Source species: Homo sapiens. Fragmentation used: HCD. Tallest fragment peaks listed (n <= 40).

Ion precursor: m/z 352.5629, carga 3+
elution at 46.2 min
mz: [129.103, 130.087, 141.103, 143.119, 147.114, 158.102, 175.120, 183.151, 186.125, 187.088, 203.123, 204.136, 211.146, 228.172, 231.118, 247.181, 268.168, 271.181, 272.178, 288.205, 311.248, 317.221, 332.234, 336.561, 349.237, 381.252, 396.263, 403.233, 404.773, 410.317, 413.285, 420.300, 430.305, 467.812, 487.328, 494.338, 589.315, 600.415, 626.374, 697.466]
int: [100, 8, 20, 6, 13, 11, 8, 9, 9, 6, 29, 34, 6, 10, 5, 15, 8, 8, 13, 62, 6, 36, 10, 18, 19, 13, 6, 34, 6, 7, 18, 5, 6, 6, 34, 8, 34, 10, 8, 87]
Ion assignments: 147.114 [y1+]; 204.136 [y2+]; 317.221 [y3+]; 430.305 [y4+]; 487.328 [y5+]; 600.415 [y6+]; 697.466 [y7+]; 349.237 [y7++]; 413.285 [y8++]; 231.118 [b2+]; 626.374 [b6+]; 129.103 [y1-H2O+]; 130.087 [y1-NH3+]; 186.125 [y2-H2O+]; 404.773 [y8-NH3++]; 203.123 [a2+]; 183.151 [internal PL-CO]; 211.146 [internal PL]; 228.172 [internal VK]; 268.168 [internal PLG]; 381.252 [internal PLGL]; 396.263 [internal KPLG]; 494.338 [internal PLGLL]
Sequence: MVKPLGLLGK (99%)
PTMs: none | Molecular formula: C49H90N12O11S | Calculated mass: 1054.6573 Da